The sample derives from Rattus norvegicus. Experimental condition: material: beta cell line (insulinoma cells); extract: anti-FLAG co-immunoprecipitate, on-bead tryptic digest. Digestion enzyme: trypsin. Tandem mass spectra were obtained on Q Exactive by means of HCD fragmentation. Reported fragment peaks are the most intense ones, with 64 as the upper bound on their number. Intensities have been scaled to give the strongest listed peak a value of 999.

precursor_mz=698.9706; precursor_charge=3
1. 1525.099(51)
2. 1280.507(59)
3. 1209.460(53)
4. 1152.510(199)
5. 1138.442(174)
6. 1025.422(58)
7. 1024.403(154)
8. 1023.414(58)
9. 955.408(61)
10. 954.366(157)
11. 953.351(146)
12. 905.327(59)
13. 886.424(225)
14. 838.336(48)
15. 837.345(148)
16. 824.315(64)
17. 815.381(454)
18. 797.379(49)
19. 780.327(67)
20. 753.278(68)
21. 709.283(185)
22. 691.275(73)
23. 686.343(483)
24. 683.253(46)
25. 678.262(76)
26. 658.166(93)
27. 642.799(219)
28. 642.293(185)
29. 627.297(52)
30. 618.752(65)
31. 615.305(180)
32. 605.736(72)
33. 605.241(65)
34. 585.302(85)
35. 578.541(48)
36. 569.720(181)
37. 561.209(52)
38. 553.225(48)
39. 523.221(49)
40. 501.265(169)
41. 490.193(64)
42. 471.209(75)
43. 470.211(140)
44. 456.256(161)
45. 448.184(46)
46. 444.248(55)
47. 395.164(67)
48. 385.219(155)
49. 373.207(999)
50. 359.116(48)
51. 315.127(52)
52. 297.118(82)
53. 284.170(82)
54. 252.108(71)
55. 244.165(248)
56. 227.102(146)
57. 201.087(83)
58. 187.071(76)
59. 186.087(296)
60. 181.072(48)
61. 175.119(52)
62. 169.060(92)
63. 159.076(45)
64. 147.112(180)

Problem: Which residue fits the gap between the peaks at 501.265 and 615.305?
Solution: Gap: 114.040 | Match: asparagine (N) | Residue mass: 114.043

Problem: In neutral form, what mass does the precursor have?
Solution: 2093.890 Da, i.e. (m/z − 1.00728) × 3.

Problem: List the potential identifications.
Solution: GQEAGHEAGGEDAAEANGAPEK (0.99)

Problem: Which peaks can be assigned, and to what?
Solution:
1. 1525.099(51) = none
2. 1280.507(59) = b14
3. 1209.460(53) = b13
4. 1152.510(199) = none
5. 1138.442(174) = b12
6. 1025.422(58) = none
7. 1024.403(154) = none
8. 1023.414(58) = b11
9. 955.408(61) = y20^2+
10. 954.366(157) = none
11. 953.351(146) = none
12. 905.327(59) = none
13. 886.424(225) = y9
14. 838.336(48) = none
15. 837.345(148) = b9
16. 824.315(64) = none
17. 815.381(454) = y8
18. 797.379(49) = y8-H2O
19. 780.327(67) = b8
20. 753.278(68) = none
21. 709.283(185) = b7
22. 691.275(73) = b7-H2O
23. 686.343(483) = y7
24. 683.253(46) = none
25. 678.262(76) = none
26. 658.166(93) = none
27. 642.799(219) = none
28. 642.293(185) = none
29. 627.297(52) = none
30. 618.752(65) = none
31. 615.305(180) = y6
32. 605.736(72) = none
33. 605.241(65) = b13^2+
34. 585.302(85) = none
35. 578.541(48) = none
36. 569.720(181) = b12^2+
37. 561.209(52) = b12-NH3^2+
38. 553.225(48) = none
39. 523.221(49) = none
40. 501.265(169) = y5
41. 490.193(64) = none
42. 471.209(75) = none
43. 470.211(140) = none
44. 456.256(161) = none
45. 448.184(46) = none
46. 444.248(55) = y4
47. 395.164(67) = int(EAGH)
48. 385.219(155) = none
49. 373.207(999) = y3
50. 359.116(48) = int(GGED)
51. 315.127(52) = b3
52. 297.118(82) = b3-H2O
53. 284.170(82) = none
54. 252.108(71) = none
55. 244.165(248) = none
56. 227.102(146) = int(PE)
57. 201.087(83) = int(EA)
58. 187.071(76) = int(GE)
59. 186.087(296) = b2
60. 181.072(48) = none
61. 175.119(52) = none
62. 169.060(92) = b2-NH3
63. 159.076(45) = int(GE-CO)
64. 147.112(180) = y1

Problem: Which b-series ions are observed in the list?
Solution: b2, b3, b7, b8, b9, b11, b12, b13 and b14.

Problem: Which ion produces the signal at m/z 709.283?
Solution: m/z 709.283 is assigned as b7, that is, the first 7 residues (GQEAGHE), charge 1+.